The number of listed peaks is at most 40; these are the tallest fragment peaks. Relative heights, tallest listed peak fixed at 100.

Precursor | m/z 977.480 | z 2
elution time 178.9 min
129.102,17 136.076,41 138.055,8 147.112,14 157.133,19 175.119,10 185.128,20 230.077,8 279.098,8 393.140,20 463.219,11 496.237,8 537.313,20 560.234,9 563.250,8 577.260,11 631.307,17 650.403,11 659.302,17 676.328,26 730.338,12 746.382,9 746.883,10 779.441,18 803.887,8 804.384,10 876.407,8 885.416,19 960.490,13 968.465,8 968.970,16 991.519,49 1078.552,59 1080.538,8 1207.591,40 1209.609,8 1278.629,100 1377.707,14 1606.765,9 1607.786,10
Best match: ALYDNVAESPDELSFRK (confidence 99%)
Modifications: none; Chemical formula: C86H132N22O30; Bonds covered: 12 of 16; Protein match: Breast cancer anti-estrogen resistance protein 1 (BCAR1, P56945); Observed mass: 1952.945 Da
Matched peaks:
ion	m/z
y1-H2O	129.102
immonium Y	136.076
y1	147.112
a2	157.133
b2	185.128
internal DN	230.077
internal YD	279.098
internal YDN	393.140
b4	463.219
y4	537.313
b5-NH3	560.234
b5	577.260
y11-NH3++	631.307
y5	650.403
b6-NH3	659.302
b6	676.328
b7-NH3	730.338
y6	779.441
y14++	803.887
y14++ isotope	804.384
b8	876.407
y15++	885.416
parent-H2O++	968.465
parent-NH3++	968.970
y8	991.519
y9	1078.552
y10	1207.591
y11	1278.629
y12	1377.707
y14	1606.765

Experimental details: The biological material was derived from Homo sapiens. Recorded for this sample: material: cell line; strain: TYKNUCP. For digestion, trypsin was used. The experiment used HCD for fragmentation.